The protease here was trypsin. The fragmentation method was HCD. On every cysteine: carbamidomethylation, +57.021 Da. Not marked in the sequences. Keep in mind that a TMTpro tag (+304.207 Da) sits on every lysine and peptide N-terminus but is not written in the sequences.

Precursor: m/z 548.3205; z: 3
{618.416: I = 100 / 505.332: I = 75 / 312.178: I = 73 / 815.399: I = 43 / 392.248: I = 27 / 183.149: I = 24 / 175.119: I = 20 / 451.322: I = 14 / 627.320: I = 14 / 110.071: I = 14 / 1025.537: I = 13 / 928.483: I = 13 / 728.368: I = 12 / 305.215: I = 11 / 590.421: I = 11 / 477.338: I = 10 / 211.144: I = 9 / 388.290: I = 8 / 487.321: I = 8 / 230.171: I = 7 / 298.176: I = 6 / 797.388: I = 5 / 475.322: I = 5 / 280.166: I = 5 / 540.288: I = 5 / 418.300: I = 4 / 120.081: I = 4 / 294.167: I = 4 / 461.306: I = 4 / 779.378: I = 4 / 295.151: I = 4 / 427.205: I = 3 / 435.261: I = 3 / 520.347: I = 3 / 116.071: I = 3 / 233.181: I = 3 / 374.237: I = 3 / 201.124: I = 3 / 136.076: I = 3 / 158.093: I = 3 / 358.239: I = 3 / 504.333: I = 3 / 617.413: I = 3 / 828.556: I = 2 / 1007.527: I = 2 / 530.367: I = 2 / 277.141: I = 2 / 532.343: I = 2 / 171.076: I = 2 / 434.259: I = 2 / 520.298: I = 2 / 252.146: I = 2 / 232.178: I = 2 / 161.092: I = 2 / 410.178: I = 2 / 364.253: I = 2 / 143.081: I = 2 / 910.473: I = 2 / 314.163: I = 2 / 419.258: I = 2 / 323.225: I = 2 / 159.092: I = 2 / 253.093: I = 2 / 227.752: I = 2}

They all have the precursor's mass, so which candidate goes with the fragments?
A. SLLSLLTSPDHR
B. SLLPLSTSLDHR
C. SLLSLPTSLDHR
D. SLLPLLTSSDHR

SLLPLSTSLDHR (B).

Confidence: 99%
Assigned peaks:
imm. H	110.071
y1-NH3	158.093
y1	175.119
internal LP-CO	183.149
internal LS	201.124
internal LP	211.144
internal DH	253.093
internal PLS-H2O	280.166
y2-H2O	294.167
y2-NH3	295.151
internal PLS	298.176
tag ion	305.215
y2	312.178
y5++	314.163
a1	364.253
b1	392.248
y3-NH3	410.178
y3	427.205
a2	477.338
b2-H2O	487.321
b2	505.332
y4	540.288
a3	590.421
b3	618.416
y5	627.320
y6	728.368
y7-H2O	797.388
y7	815.399
b5	828.556
y8-H2O	910.473
y8	928.483
y9-H2O	1007.527
y9	1025.537